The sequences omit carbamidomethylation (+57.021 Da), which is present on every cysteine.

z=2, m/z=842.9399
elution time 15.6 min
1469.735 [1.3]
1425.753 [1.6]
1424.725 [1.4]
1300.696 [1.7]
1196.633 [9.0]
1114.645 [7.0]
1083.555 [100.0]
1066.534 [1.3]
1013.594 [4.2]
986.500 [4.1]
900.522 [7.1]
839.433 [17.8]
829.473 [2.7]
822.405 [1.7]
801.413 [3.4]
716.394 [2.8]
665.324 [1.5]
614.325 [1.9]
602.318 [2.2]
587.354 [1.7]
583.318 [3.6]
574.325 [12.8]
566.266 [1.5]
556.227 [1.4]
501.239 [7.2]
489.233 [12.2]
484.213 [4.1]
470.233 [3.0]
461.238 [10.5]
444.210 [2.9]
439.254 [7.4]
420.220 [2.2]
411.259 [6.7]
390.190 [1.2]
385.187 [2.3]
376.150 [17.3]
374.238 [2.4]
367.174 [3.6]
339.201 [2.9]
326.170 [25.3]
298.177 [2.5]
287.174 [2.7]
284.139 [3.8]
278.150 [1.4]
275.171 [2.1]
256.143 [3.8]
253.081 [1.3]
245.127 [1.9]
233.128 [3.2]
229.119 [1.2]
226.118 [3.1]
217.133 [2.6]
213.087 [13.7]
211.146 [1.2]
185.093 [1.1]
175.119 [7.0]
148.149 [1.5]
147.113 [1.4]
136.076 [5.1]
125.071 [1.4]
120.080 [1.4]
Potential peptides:
1) YPDLLPFPQIPNDR [0.99]
Mods: none; Calculated monoisotopic mass: 1683.8621 Da; Mass error: +1.9 ppm; Explained intensity: 77%; Bond coverage: 8 of 13; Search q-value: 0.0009; Observed mass: 1683.865 Da; Order not fixed by the main ion series: Y1-D3, P8-Q9, P11-D13
Ions assigned: 175.119 y1, 501.239 y4, 614.325 y5, 839.433 y7, 420.220 y7(2+), 986.500 y8, 1083.555 y9, 1196.633 y10, 376.150 b3, 489.233 b4, 602.318 b5, 484.213 y4-NH3, 822.405 y7-NH3, 1066.534 y9-NH3, 233.128 a2, 461.238 a4, 574.325 a5, 185.093 internal PD-CO, 213.087 internal PD, 217.133 internal PF-CO, 226.118 internal PQ, 229.119 internal DL, 245.127 internal PF, 326.170 internal PDL, 339.201 internal PQI, 439.254 internal PDLL, 583.318 internal PFPQI, 665.324 internal PQIPND, 120.080 F immonium, 136.076 Y immonium

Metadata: Enzyme used for proteolysis: trypsin. The peptides were measured on Orbitrap Fusion Lumos.